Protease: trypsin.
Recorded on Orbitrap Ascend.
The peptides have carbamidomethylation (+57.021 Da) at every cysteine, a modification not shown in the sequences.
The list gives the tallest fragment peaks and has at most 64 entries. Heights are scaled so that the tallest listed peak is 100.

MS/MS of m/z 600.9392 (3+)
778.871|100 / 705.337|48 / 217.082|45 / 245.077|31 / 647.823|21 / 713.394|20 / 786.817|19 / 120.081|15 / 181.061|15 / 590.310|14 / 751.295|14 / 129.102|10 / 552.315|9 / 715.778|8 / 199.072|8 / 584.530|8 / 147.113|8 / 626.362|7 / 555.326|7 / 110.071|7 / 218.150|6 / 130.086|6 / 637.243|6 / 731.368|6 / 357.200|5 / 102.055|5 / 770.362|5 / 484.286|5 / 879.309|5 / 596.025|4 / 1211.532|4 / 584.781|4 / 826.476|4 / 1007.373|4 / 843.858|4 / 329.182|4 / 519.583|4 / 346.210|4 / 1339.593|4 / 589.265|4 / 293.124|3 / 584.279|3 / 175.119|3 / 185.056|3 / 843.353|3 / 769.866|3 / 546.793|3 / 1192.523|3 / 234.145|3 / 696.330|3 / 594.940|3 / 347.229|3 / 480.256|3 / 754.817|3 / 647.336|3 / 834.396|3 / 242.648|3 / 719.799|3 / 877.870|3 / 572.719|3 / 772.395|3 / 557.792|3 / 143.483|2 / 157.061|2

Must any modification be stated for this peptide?
No modification to report.

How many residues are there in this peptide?
It contains 15 residues.

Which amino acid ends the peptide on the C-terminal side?
The residue is lysine (K).

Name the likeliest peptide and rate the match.
DEFDDSFDRQSIQAK, probability 0.99

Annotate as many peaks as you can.
* 147.113 = y1+
* 218.150 = y2+
* 346.210 = y3+
* 546.793 = y9++
* 590.310 = y10++
* 647.823 = y11++
* 705.337 = y12++
* 778.871 = y13++
* 519.583 = y13+++
* 245.077 = b2+
* 129.102 = y1-H2O+
* 130.086 = y1-NH3+
* 329.182 = y3-NH3+
* 696.330 = y12-H2O++
* 769.866 = y13-H2O++
* 770.362 = y13-NH3++
* 719.799 = b12-NH3++
* 217.082 = a2+
* 594.940 = parent-H2O+++
* 102.055 = Imm-E
* 120.081 = Imm-F